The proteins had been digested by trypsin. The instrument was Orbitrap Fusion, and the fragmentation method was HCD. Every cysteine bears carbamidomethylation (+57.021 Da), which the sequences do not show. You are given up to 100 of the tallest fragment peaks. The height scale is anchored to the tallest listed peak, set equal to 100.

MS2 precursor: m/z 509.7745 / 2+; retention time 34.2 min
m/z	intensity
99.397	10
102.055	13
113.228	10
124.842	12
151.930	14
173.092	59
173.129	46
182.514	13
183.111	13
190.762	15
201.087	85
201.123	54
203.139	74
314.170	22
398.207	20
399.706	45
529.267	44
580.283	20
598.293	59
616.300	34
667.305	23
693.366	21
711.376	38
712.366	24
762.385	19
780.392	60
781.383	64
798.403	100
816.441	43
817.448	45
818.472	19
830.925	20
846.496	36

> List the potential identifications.
AELNTSLSLA
Match confidence: firm

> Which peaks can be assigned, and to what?
y2 203.139 | y8 818.472 | b2 201.087 | b3 314.170 | b5 529.267 | b6 616.300 | b6-H2O 598.293 | b7-H2O 711.376 | b7-NH3 712.366 | b8-H2O 798.403 | a2 173.092 | int. SL-CO 173.129 | int. SL 201.123 | imm E 102.055

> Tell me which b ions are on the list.
b2, b3, b5 and b6.

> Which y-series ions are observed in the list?
y2 and y8.

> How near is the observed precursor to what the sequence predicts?
The calculated m/z is 509.7744, so the error is +0.2 ppm.

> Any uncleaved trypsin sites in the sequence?
No site was missed.